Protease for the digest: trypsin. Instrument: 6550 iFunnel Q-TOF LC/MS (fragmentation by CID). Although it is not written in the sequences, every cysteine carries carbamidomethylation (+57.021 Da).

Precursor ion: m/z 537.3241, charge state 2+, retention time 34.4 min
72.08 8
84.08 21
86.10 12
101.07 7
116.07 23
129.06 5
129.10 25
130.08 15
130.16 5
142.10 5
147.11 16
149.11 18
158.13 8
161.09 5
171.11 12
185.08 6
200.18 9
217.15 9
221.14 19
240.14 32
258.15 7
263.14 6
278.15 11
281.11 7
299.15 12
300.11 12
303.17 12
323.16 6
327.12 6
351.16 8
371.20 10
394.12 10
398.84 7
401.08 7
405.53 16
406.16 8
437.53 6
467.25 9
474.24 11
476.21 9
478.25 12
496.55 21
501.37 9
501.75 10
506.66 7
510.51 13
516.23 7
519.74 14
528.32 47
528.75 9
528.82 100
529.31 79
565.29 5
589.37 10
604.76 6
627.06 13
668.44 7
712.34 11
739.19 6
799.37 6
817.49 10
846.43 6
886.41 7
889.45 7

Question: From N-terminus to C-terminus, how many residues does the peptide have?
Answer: Length: 9 residues.

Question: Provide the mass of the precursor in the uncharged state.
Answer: 1072.634 Da = 2 × (m/z − 1.00728).

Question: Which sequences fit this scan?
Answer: QKEVVVLMK
Probability: 95%
Also possible: none close

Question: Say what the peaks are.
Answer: 72.08 (imm. V), 84.08 (imm. K-17), 86.10 (imm. L/I), 101.07 (a1), 129.10 (y1-18), 147.11 (y1), 240.14 (b2-17), 278.15 (y2), 528.32 (parent-18(2+)), 528.82 (parent-17(2+)), 589.37 (y5), 817.49 (y7)

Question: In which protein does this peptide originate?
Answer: MaUSP1-like protein (A0A9E8MGS8), residues 93 to 101; it is shared, with other genes numbering 1.

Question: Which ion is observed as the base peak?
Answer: m/z: 528.82 | Ion: parent-17(2+) | Description: the whole peptide after loss of ammonia